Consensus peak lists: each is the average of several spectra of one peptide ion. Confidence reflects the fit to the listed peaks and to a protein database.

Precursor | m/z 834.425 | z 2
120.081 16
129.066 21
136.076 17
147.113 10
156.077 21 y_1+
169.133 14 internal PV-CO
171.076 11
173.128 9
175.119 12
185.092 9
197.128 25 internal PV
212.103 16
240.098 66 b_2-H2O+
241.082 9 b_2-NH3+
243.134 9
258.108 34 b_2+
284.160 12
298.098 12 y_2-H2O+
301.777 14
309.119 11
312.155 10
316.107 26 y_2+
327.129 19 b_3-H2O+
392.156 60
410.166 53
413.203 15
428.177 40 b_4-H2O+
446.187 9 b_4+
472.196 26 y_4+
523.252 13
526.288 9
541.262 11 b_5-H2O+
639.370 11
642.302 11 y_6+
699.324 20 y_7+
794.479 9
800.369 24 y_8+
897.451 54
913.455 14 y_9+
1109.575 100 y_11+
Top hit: EQSTIPVITGGIGVC(cam)H
Certainty: 0.99
Modifications: carbamidomethylation on C15 | Chemical formula: C71H118N20O24S | Bonds covered: 10 of 15 | Protein match: Gamma-glutamyl phosphate reductase (proA, P07004) | Residues: 211-226 | Species: Escherichia coli | Order not shown by the fragments: E1-Q2, S3-T4, P6-V7, G11-I12, G13-V14

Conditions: Organism(s): Escherichia coli. Fragmentation by HCD.